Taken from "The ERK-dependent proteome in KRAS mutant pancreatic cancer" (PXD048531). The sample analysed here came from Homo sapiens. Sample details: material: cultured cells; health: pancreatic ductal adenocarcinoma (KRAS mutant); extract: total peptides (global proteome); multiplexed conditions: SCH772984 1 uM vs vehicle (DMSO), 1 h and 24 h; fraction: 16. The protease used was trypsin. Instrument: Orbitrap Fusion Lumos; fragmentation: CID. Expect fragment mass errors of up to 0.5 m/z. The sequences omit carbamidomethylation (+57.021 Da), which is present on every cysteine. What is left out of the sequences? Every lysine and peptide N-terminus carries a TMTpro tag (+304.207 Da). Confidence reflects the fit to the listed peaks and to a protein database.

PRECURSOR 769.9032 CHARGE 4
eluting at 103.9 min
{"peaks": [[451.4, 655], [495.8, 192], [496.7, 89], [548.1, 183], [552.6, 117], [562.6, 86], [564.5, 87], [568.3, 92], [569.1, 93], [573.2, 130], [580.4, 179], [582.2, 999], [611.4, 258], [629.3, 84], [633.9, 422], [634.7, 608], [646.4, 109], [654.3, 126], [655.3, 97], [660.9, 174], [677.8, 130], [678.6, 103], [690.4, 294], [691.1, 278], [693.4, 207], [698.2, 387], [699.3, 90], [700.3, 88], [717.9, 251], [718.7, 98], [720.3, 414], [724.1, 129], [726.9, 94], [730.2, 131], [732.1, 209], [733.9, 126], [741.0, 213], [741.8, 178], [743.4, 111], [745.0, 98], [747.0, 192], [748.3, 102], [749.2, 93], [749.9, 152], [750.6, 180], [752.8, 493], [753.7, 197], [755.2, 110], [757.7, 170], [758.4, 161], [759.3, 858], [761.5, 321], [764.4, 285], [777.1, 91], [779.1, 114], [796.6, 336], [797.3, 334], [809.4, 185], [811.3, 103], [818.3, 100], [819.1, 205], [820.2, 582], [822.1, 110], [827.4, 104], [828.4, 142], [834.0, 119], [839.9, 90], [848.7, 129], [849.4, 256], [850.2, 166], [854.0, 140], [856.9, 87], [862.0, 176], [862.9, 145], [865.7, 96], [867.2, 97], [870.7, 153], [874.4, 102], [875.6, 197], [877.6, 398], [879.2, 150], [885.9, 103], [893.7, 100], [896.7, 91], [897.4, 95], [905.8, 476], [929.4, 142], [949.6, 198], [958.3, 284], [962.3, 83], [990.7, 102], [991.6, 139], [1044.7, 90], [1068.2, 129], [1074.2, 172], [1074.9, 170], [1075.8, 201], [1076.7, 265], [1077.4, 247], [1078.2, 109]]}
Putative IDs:
#1 LGSSDILNYSGNLM[+15.9949]EPPFQNQK (99%)
Modified residues: oxidation on M14 | Calculated monoisotopic mass: 3075.5832 Da | Precursor error: +0.2 ppm | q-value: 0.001 | Organism: Homo sapiens | Precursor neutral mass: 3075.584 Da
Peaks accounted for:
451.4  y1+
820.2  b13++
905.8  y13++
877.6  b6+
764.4  b5+
693.4  y3+
862.0  y12++
990.7  b7+
893.7  b14++